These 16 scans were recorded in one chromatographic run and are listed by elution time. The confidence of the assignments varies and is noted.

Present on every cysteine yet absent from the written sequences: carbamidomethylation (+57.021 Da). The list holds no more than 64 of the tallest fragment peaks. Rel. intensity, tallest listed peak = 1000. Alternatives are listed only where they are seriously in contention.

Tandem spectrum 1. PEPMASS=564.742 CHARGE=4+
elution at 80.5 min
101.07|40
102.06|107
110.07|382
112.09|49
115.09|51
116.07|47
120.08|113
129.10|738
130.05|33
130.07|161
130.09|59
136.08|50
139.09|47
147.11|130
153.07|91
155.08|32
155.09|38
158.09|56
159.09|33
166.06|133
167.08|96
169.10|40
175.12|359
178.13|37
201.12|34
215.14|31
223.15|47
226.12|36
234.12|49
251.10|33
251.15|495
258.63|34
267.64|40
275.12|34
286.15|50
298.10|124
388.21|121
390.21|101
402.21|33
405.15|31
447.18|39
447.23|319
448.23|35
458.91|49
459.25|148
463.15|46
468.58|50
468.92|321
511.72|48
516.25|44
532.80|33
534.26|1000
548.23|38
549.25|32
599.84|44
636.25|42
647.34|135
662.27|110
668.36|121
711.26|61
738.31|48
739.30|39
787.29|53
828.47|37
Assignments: y1 +R (175.12), y3 +SQ (390.21), y4 +G (447.23), y5 +S (534.26), y5^2+ (267.64), y6 +I (647.34), b2 +LH (251.15), b3 +H (388.21), b4 +C (548.23), b11^2+ (711.26), y1-NH3 (158.09), y2-NH3 (286.15), y5-H2O (516.25), y5-H2O^2+ (258.63), b9-H3PO4^2+ (511.72), b11-H3PO4^2+ (662.27), a2 (223.15), internal PG (155.08), internal IS (201.12), internal TI (215.14), internal HH (275.12), internal HC (298.10), imm. Q (101.07), imm. H (110.07), imm. R-NH3 (112.09), imm. W (159.09)
Match: LHHCPGNHS[Phospho]WDSTISGSQR (0.98)
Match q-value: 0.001

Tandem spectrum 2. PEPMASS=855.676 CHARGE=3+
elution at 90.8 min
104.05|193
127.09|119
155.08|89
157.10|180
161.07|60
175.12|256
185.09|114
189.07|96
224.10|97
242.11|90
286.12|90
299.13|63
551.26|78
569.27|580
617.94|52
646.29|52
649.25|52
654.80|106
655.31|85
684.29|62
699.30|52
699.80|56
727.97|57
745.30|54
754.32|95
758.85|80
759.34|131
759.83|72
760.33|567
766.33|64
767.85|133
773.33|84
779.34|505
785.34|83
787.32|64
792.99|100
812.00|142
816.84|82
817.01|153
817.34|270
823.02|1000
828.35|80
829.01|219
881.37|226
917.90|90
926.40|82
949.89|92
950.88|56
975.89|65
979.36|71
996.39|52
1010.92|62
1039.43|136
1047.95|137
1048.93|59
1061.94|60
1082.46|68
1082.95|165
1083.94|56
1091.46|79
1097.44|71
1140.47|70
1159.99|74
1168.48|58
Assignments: y1 +R (175.12), y5 (569.27), y6 +D (684.29), y8 +S[Phospho]Q (979.36), y13^2+ (816.84), y14^2+ +E (881.37), y20^2+ (1140.47), y21^3+ +P (792.99), y22^3+ +G (812.00), b2 +MG (189.07), b3 +P (286.12), y5-H2O (551.26), y9-H3PO4 (996.39), y11-H3PO4^2+ (654.80), y13-H3PO4^2+ (767.85), y16-H3PO4^2+ (926.40), y19-H3PO4^2+ (1047.95), y20-H3PO4^2+ (1091.46), y22-H3PO4^2+ (1168.48), b15-NH3^2+ (785.34), b16-H3PO4^2+ (828.35), b18-H3PO4^2+ (949.89), a2 (161.07), precursor-H3PO4^3+ (823.02), internal GP-CO (127.09), internal GP (155.08), internal PS-CO (157.10), internal PS (185.09), internal GPS-H2O (224.10), internal GPS (242.11), internal GPSG (299.13), imm. M (104.05)
Match: MGPSGGEGMEPERRDS[Phospho]QDGSSYR (0.99)

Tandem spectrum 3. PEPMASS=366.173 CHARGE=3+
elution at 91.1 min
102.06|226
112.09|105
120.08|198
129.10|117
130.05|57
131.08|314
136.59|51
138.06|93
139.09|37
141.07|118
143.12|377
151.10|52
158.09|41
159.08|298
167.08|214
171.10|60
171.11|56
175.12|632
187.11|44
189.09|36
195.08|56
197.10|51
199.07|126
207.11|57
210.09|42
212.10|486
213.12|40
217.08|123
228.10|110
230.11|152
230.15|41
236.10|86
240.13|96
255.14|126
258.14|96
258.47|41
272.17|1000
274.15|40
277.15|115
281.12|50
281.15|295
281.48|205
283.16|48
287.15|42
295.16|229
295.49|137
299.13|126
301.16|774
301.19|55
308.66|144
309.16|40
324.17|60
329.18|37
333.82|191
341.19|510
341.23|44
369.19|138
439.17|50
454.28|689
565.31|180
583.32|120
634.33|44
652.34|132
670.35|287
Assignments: y1 +R (175.12), y2 +P (272.17), y2^2+ (136.59), y3 +S[Phospho] (439.17), b2 +AS (159.08), b3 +A (230.11), b4 +V (329.18), y1-NH3 (158.09), y2-NH3 (255.14), y3-H3PO4 (341.19), y3-H3PO4^2+ (171.10), y4-H3PO4 (454.28), y5-H3PO4 (583.32), y6-H3PO4 (670.35), b2-H2O (141.07), b3-H2O (212.10), a2 (131.08), internal AV-CO (143.12), internal AV (171.11), internal VS (187.11), internal SE-CO (189.09), internal SE-H2O (199.07), internal SE (217.08), internal SAV-H2O (240.13), internal SAV (258.14), imm. E (102.06), imm. R-NH3 (112.09)
Match: ASAVSELS[Phospho]PR (0.99)
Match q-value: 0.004

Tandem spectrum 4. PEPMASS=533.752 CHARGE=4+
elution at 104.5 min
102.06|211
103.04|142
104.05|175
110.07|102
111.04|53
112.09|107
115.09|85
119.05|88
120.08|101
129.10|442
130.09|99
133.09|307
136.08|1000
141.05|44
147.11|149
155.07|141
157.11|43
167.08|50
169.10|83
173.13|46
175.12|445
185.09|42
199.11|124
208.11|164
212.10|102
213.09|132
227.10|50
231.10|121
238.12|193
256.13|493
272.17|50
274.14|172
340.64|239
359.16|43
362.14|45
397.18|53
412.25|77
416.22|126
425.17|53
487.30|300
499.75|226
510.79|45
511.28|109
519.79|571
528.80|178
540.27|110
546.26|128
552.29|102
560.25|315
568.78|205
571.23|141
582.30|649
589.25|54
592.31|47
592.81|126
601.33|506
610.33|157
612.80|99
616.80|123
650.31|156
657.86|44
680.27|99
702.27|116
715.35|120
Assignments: y1 +R (175.12), y4 +PSK (487.30), y9^2+ (540.27), y10^2+ +G (568.78), y11^2+ +Y (650.31), b3 +QTE (359.16), b5 +TE (589.25), y1-H2O (157.11), y7-H3PO4^2+ (412.25), y10-H3PO4^2+ (519.79), y11-H3PO4^2+ (601.33), y12-H3PO4^2+ (657.86), b2-H2O (212.10), b2-NH3 (213.09), b5-H2O (571.23), b6-H2O (702.27), internal SAP-H2O (238.12), internal SAP (256.13), internal TEM (362.14), imm. E (102.06), imm. M (104.05), imm. R-NH3 (112.09), imm. Y (136.08)
Match: QTETEMLYGSAPRT[Phospho]PSKR (0.80); QTETEMLYGS[Phospho]APRTPSKR (0.15)

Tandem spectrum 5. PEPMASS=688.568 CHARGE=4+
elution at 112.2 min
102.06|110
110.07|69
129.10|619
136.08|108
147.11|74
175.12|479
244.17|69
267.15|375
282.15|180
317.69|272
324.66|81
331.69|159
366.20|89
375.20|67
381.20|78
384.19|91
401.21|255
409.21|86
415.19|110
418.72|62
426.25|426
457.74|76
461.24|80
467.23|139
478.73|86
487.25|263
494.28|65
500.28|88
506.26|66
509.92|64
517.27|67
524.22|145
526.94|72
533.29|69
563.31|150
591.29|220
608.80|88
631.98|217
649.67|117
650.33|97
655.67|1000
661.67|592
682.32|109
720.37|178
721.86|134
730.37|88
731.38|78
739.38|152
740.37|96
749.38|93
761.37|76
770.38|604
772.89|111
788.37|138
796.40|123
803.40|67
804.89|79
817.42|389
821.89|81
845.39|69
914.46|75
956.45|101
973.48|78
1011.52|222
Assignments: y1 +R (175.12), y3 +PE (401.21), y4 +V (500.28), y6 +GY (720.37), y7 +P (817.42), y7^2+ (409.21), y8^2+ +P (457.74), y9 +P (1011.52), y9^2+ (506.26), y14^2+ (788.37), y15^2+ +N (845.39), b3 +SRH (381.20), b4 +L (494.28), y3-NH3 (384.19), y14-H3PO4^2+ (739.38), y15-H3PO4^2+ (796.40), b5-H3PO4 (563.31), b5-H3PO4^2+ (282.15), b6-H3PO4^2+ (331.69), b7-H3PO4^2+ (375.20), b7-H2O^2+ (415.19), b8-H3PO4^2+ (418.72), imm. E (102.06), imm. H (110.07), imm. Y (136.08)
Match: SRHLS[Phospho]VSSQNPGRSS[Phospho]PPPGYVPER (0.75); SRHLS[Phospho]VSSQNPGRS[Phospho]SPPPGYVPER (0.20)

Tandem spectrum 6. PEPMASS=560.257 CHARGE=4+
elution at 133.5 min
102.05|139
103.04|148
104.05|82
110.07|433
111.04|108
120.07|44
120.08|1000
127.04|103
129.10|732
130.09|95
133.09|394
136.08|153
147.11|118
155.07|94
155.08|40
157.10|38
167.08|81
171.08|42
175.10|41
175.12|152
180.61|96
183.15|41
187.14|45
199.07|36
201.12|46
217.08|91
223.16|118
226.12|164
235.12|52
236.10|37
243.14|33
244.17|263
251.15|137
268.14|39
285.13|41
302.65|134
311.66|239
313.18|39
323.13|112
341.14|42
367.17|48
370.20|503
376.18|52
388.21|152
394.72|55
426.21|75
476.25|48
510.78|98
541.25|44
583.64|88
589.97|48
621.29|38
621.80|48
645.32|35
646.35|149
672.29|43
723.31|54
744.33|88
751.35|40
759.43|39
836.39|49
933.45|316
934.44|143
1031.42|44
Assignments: y1 +K (147.11), y2 +P (244.17), y8 (1031.42), y12^2+ (744.33), b2 +HI (251.15), b3 +H (388.21), b4^2+ +F (268.14), b5^2+ +S (311.66), b6 +E (751.35), b6^2+ (376.18), y1-H2O (129.10), y1-NH3 (130.09), y3-H3PO4 (313.18), y3-H3PO4^2+ (157.10), y4-H3PO4 (476.25), y6-H3PO4 (723.31), y7-H3PO4 (836.39), y8-H3PO4 (933.45), b3-H2O (370.20), b5-H2O^2+ (302.65), b6-H2O^2+ (367.17), a2 (223.16), internal SE-H2O (199.07), internal SE (217.08), internal NK (243.14), internal HF (285.13), imm. E (102.05), imm. H (110.07), imm. F (120.08), imm. Y (136.08)
Match: HIHFSEVDNKPLCSYS[Phospho]PK (0.95)
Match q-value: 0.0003

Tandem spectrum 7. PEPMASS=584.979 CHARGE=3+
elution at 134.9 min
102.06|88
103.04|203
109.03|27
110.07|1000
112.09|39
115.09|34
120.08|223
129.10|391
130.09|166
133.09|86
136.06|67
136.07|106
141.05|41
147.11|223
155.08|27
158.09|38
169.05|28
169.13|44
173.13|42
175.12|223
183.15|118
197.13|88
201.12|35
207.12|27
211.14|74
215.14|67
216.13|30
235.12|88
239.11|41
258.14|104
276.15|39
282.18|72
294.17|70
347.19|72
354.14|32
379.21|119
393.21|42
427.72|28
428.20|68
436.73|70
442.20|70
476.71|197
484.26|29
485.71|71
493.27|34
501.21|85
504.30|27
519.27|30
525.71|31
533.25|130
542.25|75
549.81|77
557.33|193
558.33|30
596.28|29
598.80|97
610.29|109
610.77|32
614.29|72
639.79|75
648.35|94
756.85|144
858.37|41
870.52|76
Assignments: y1 +K (147.11), y2 +E (276.15), y3 +A (347.19), y5 +PL (557.33), y8 +SLL (870.52), y9^2+ +H (504.30), b2 +HR (294.17), b7^2+ (442.20), b8^2+ +S (485.71), b9^2+ +L (542.25), b10^2+ +L (598.80), y1-H2O (129.10), y1-NH3 (130.09), y2-H2O (258.14), b6-H3PO4 (648.35), b7-H3PO4^2+ (393.21), b8-H3PO4^2+ (436.73), b8-H2O^2+ (476.71), b9-H3PO4^2+ (493.27), b9-H2O^2+ (533.25), b10-H3PO4^2+ (549.81), internal SL-CO (173.13), internal LP-CO (183.15), internal LT-H2O (197.13), internal SL (201.12), internal LP (211.14), internal LT (215.14), internal PLA (282.18), imm. E (102.06), imm. H (110.07), imm. R-NH3 (112.09)
Match: HRS[Phospho]LTAHSLLPLAEK (0.55); HRSLT[Phospho]AHSLLPLAEK (0.45)

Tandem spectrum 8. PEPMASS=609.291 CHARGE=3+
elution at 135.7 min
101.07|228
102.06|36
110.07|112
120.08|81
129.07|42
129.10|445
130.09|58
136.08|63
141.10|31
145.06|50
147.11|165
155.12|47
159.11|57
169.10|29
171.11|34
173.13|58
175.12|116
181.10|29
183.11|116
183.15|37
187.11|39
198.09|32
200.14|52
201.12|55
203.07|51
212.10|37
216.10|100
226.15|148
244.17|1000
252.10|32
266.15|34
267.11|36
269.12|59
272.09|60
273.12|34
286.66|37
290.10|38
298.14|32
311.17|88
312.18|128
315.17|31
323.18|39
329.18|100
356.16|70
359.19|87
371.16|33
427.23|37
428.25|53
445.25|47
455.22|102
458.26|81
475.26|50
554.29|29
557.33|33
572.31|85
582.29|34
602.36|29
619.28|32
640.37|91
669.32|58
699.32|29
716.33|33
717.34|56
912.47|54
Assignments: y1 +K (147.11), y2 +P (244.17), y3 +D (359.19), y4 +V (458.26), y5 +V (557.33), b2 +LS (201.12), b3 +Q (329.18), b4 +V (428.25), b7 +SDS (717.34), y1-H2O (129.10), y1-NH3 (130.09), y2-H2O (226.15), y6-H3PO4 (640.37), y9-H3PO4 (912.47), b2-H2O (183.11), b3-H2O (311.17), b7-H2O (699.32), a2 (173.13), internal SG (145.06), internal VS-CO (159.11), internal VS-H2O (169.10), internal VS (187.11), internal SQ-H2O (198.09), internal SD (203.07), internal SQ (216.10), internal SDS-H2O (272.09), internal SGQ (273.12), internal SDS (290.10), internal SQV (315.17), imm. Q (101.07)
Match: LSQVSDSVSGQT[Phospho]VVDPK (0.60); LSQVSDSVS[Phospho]GQTVVDPK (0.35)

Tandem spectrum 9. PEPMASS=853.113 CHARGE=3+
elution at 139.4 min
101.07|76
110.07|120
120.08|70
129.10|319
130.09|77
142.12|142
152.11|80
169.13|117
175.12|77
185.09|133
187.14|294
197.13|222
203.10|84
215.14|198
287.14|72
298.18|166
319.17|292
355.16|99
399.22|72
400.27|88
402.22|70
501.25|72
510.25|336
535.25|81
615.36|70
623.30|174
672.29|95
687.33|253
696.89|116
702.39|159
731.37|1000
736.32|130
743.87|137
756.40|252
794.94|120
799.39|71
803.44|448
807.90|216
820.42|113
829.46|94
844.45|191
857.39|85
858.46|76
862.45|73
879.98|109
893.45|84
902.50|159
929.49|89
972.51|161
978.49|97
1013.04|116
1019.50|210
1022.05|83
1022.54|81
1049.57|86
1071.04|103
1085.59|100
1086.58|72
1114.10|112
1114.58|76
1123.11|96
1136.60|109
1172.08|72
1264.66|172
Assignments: y3 +PRK (400.27), y5 +TN (615.36), y6 +S (702.39), y7 +T (803.44), y7^2+ (402.22), y8 +V (902.50), y9 +F (1049.57), y10 +S (1136.60), y12 +GA (1264.66), y13^2+ +K (696.89), y15^2+ +PV (794.94), y18^2+ +VTS[Phospho] (978.49), y20^2+ +GQ (1071.04), y22^2+ +TT (1172.08), b2 +LT (215.14), y1-H2O (129.10), y1-NH3 (130.09), y16-H3PO4^2+ (829.46), y17-H3PO4^2+ (879.98), y20-H3PO4^2+ (1022.05), y22-H3PO4^2+ (1123.11), b2-H2O (197.13), b3-H2O (298.18), b4-H2O (399.22), a2 (187.14), internal TGQ (287.14), imm. Q (101.07), imm. F (120.08)
Match: LTTTGQVTS[Phospho]PVKGASFVTSTNPRK (0.90)

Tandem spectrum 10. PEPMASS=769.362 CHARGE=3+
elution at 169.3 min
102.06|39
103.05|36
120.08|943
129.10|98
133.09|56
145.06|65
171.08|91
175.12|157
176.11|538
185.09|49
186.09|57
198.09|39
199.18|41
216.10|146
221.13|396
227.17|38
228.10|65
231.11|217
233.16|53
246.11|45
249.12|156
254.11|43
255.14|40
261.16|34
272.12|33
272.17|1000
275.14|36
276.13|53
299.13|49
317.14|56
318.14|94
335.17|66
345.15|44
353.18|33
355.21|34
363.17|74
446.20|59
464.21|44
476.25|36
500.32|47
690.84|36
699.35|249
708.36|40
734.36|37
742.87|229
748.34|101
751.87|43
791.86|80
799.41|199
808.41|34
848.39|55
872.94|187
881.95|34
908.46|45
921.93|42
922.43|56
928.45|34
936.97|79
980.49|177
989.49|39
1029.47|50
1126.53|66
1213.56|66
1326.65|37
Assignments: y1 +R (175.12), y2 +P (272.17), y12^2+ (748.34), y13^2+ +S (791.86), y14^2+ +L (848.39), y15^2+ +F (921.93), y18^2+ +SGA (1029.47), b2 +FT (249.12), b5 +SGA (464.21), y2-NH3 (255.14), y3-H3PO4 (355.21), y12-H3PO4^2+ (699.35), y13-H3PO4^2+ (742.87), y14-H3PO4^2+ (799.41), y15-H3PO4^2+ (872.94), y17-H3PO4^2+ (936.97), y18-H3PO4^2+ (980.49), b2-H2O (231.11), b3-H2O (318.14), b5-H2O (446.20), a2 (221.13), internal SG (145.06), internal SP (185.09), internal SGA-H2O (198.09), internal SGA (216.10), internal TSG-H2O (228.10), internal FL-CO (233.16), internal TSG (246.11), internal SPS-H2O (254.11), internal FL (261.16), internal SPS (272.12), internal GAF (276.13), internal TSGA (317.14), internal SGAF (363.17), imm. E (102.06), imm. F (120.08), y15^2+ iso1 (922.43)
Match: FTSGAFLSPSVSVQECRT[Phospho]PR (0.90)
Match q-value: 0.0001

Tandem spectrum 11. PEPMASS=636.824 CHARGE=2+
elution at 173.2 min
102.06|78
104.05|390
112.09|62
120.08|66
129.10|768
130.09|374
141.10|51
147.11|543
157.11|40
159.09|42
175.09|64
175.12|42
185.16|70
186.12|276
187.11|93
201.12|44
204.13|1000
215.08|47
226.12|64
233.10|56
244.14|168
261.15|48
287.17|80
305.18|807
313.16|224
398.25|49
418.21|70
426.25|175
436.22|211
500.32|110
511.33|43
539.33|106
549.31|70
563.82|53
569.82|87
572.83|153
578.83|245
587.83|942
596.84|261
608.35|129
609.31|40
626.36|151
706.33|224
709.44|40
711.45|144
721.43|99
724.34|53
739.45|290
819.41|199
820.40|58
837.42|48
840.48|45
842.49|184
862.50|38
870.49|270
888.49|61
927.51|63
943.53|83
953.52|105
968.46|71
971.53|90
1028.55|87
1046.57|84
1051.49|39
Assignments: y1 +K (147.11), y2 +G (204.13), y3 +T (305.18), y4 +M (436.22), y5 +L (549.31), y8 +LLS (862.50), b2 +RS (244.14), b6 (724.34), b7 +L (837.42), b8 +M (968.46), y1-H2O (129.10), y1-NH3 (130.09), y2-H2O (186.12), y2-NH3 (187.11), y3-H2O (287.17), y4-H2O (418.21), b3-H3PO4 (313.16), b4-H3PO4 (426.25), b5-H3PO4 (539.33), b6-H3PO4 (626.36), b6-H2O (706.33), b7-H3PO4 (739.45), b7-H2O (819.41), b8-H3PO4 (870.49), b9-H3PO4 (971.53), b9-H2O (1051.49), b10-H3PO4 (1028.55), precursor-H3PO4^2+ (587.83), internal LS (201.12), internal MT-H2O (215.08), internal MT (233.10), imm. M (104.05), imm. R-NH3 (112.09)
Match: RSS[Phospho]LLSLMTGK (0.95); RS[Phospho]SLLSLMTGK (0.05)
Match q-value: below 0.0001

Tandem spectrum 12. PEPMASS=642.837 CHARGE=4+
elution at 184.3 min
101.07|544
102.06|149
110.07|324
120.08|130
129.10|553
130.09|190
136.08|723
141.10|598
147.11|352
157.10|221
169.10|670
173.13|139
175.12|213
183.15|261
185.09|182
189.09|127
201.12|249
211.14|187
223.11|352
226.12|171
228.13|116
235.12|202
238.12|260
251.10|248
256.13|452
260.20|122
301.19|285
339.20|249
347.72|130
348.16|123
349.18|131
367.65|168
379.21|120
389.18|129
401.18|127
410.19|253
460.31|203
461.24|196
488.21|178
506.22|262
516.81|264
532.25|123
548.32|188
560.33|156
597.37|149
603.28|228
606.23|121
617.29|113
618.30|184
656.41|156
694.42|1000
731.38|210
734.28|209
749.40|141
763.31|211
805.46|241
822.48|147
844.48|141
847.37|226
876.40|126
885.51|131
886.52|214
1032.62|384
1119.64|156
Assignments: y1 +K (147.11), y2 +I (260.20), y4 +SL (460.31), y5 +H (597.37), y6 +P (694.42), y6^2+ (347.72), y7 +Q (822.48), y9 +PI (1032.62), y9^2+ (516.81), y10 +S (1119.64), y10^2+ (560.33), b2 +TS (189.09), b5 +S[Phospho]IH (606.23), b6 +Q (734.28), b6^2+ (367.65), b7 +L (847.37), y1-H2O (129.10), y1-NH3 (130.09), y6-NH3^2+ (339.20), y7-NH3 (805.46), b7-H3PO4 (749.40), internal PAS-H2O (238.12), internal PAS (256.13), internal IHQ (379.21), internal PASYS (506.22), internal PHSLI (548.32), imm. Q (101.07), imm. H (110.07), imm. Y (136.08)
Match: TSS[Phospho]IHQLIAPASYSPIQPHSLIK (0.90); TS[Phospho]SIHQLIAPASYSPIQPHSLIK (0.05)
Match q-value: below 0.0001

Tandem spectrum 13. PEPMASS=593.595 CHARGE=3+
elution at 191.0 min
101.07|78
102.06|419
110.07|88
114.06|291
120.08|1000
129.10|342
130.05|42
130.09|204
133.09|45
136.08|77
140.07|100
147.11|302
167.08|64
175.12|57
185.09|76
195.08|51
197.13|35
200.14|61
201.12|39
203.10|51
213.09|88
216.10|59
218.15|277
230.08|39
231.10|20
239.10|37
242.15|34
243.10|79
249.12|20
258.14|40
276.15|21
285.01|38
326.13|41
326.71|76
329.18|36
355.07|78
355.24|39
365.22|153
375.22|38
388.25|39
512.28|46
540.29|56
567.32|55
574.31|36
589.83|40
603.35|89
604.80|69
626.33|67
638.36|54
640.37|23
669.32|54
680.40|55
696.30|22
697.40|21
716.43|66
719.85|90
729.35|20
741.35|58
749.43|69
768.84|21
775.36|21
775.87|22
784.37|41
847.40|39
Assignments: y1 +K (147.11), y2 +A (218.15), y3 +F (365.22), y4 +F (512.28), y5 +N (626.33), y6 +D (741.35), y12^2+ (768.84), b1 +[Acetyl]-A (114.06), b2 +E (243.10), y1-H2O (129.10), y1-NH3 (130.09), y2-H2O (200.14), y2-NH3 (201.12), y9-H3PO4^2+ (540.29), y10-H3PO4^2+ (604.80), y11-H3PO4^2+ (669.32), y12-H3PO4^2+ (719.85), y13-H3PO4^2+ (784.37), b3-H2O (326.13), internal ET-CO (203.10), internal ET-H2O (213.09), internal DN (230.08), internal ET (231.10), imm. E (102.06), imm. F (120.08)
Match: [Acetyl]-AETEERS[Phospho]LDNFFAK (0.98)
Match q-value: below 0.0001

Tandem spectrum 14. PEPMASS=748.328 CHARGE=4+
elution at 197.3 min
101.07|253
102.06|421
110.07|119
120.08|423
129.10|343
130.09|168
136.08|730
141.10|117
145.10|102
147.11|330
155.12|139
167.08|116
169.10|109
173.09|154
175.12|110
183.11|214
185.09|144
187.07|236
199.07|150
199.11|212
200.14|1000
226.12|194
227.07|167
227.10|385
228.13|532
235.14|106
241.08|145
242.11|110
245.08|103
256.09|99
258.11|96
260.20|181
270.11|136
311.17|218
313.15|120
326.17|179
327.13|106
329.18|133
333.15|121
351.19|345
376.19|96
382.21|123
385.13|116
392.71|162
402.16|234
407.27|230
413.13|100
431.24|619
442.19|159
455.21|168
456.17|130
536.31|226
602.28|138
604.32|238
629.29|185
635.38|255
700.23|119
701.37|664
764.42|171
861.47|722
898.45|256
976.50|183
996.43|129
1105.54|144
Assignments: y1 +K (147.11), y2 +L (260.20), y3 +F (407.27), y4 +E (536.31), y5 +V (635.38), y6 +E (764.42), y7 +P (861.47), y7^2+ (431.24), y8 +D (976.50), y9 +E (1105.54), b2 +NL (228.13), b3 +T (329.18), b6 +AND (629.29), y1-H2O (129.10), y1-NH3 (130.09), b3-H2O (311.17), b4-H2O (382.21), a2 (200.14), internal TA-CO (145.10), internal TA (173.09), internal EG (187.07), internal PE-CO (199.11), internal ED-H2O (227.07), internal PE (227.10), internal ED (245.08), internal QE (258.11), internal PEV (326.17), internal NDP (327.13), internal VEF (376.19), internal TAND (402.16), internal PEVE (455.21), internal PEVEF (602.28), imm. Q (101.07), imm. E (102.06), imm. F (120.08), imm. Y (136.08)
Match: NLTANDPS[Phospho]QEYVASEGEEDPEVEFLK (0.45); NLTANDPSQEYVAS[Phospho]EGEEDPEVEFLK (0.30); NLTANDPSQEY[Phospho]VASEGEEDPEVEFLK (0.10)

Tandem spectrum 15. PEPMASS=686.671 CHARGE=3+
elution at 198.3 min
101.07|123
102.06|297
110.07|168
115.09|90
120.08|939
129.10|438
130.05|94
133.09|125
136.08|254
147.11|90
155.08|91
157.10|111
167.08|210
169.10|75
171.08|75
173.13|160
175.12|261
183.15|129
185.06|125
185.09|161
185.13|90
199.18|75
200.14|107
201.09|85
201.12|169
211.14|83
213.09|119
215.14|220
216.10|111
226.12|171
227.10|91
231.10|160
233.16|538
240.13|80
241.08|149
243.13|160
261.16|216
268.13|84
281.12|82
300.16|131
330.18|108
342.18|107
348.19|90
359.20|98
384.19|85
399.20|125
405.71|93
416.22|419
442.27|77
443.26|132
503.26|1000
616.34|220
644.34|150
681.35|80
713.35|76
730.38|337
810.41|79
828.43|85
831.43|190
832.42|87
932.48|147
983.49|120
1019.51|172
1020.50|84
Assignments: y1 +R (175.12), y3 +PS (359.20), y4 +G (416.22), y5 +S (503.26), y6 +L (616.34), y7 +N (730.38), y8 +T (831.43), y9 +T (932.48), y10 +S (1019.51), b2 +LF (261.16), b3 +S (348.19), y3-NH3 (342.18), y4-NH3 (399.20), y6-NH3^2+ (300.16), y7-NH3 (713.35), b3-H2O (330.18), b4-H2O (443.26), b6-H3PO4 (644.34), b8-H3PO4 (828.43), a2 (233.16), internal GP (155.08), internal PS-CO (157.10), internal PS-H2O (167.08), internal SL-CO (173.13), internal PS (185.09), internal SL (201.12), internal TN (216.10), imm. F (120.08)
Match: LFSLS[Phospho]NPSLSTTNLSGPSR (0.50); LFSLSNPS[Phospho]LSTTNLSGPSR (0.40); LFS[Phospho]LSNPSLSTTNLSGPSR (0.05)

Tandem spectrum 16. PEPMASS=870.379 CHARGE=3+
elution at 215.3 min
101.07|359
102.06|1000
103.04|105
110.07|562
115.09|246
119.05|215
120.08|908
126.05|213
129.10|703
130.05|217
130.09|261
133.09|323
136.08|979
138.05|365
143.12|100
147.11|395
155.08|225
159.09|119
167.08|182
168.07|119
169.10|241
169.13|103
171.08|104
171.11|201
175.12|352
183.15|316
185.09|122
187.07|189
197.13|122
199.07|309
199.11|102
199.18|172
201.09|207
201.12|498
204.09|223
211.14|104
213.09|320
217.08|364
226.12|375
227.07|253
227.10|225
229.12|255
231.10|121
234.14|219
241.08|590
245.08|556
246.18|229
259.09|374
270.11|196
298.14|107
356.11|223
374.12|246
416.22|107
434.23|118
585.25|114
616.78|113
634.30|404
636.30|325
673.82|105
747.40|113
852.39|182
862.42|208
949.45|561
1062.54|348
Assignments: y1 +K (147.11), y2 +S (234.14), y4 +EA (434.23), y6 +AE (634.30), y7 +I (747.40), y8 +D (862.42), y9 +S (949.45), y10 +L (1062.54), b2 +LS (201.12), y1-H2O (129.10), y1-NH3 (130.09), y4-H2O (416.22), imm. E (102.06)
Match: LSSSDS[Phospho]IGPDVT[Phospho]DILSDIAEEASK (0.25); LSSS[Phospho]DS[Phospho]IGPDVTDILSDIAEEASK (0.15); LSS[Phospho]SDS[Phospho]IGPDVTDILSDIAEEASK (0.15); LSSS[Phospho]DSIGPDVT[Phospho]DILSDIAEEASK (0.10)

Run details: Taxon: Homo sapiens. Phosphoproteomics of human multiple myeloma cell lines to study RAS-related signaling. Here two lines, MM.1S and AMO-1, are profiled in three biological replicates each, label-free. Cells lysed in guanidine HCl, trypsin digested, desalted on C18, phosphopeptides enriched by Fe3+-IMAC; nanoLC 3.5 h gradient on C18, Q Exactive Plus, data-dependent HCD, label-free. Recorded for this sample: health: multiple myeloma; strain: AMO-1; extract: phosphopeptide enrichment (Fe3+-IMAC). Proteins were subjected to digestion with trypsin. Instrument and fragmentation method: Q Exactive Plus, HCD.